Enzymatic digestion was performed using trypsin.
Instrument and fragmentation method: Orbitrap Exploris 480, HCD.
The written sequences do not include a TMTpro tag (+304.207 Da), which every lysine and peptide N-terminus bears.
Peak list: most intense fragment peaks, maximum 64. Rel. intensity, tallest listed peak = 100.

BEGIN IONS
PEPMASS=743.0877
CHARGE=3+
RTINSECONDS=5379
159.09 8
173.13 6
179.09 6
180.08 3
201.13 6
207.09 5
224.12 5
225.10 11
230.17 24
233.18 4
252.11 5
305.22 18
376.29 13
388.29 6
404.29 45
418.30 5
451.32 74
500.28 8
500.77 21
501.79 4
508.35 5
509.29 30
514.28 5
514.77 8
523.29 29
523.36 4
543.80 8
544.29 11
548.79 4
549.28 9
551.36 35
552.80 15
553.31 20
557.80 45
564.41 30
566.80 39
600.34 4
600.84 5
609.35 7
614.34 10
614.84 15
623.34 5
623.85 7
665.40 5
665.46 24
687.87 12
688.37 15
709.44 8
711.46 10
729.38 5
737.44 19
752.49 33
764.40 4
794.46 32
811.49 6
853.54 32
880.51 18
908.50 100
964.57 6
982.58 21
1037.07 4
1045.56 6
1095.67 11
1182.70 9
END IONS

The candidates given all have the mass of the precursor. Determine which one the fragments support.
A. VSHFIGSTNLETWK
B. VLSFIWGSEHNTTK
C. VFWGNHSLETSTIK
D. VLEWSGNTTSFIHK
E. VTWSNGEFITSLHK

Answer: C
Matches among the b and y ions: 2 for A, 2 for B, 18 for C, 2 for D and 2 for E.

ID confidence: confident, 99%
Matched peaks: 451.32 y1, 564.41 y2, 665.46 y3, 752.49 y4, 853.54 y5, 982.58 y6, 1095.67 y7, 1182.70 y8, 404.29 b1, 551.36 b2, 737.44 b3, 794.46 b4, 908.50 b5, 1045.56 b6, 523.29 b6(2+), 566.80 b7(2+), 623.34 b8(2+), 687.87 b9(2+), 964.57 y6-H2O, 514.28 b6-H2O(2+), 514.77 b6-NH3(2+), 557.80 b7-H2O(2+), 614.34 b8-H2O(2+), 729.38 b10-H2O(2+), 376.29 a1, 523.36 a2, 709.44 a3, 880.51 a5, 173.13 internal-SL-CO, 201.13 internal-SL, 207.09 internal-HS-H2O, 224.12 internal-NH-CO, 225.10 internal-HS, 252.11 internal-NH, 159.09 imm W, 305.22 intact tag, 623.85 b8(2+) iso1, 688.37 b9(2+) iso1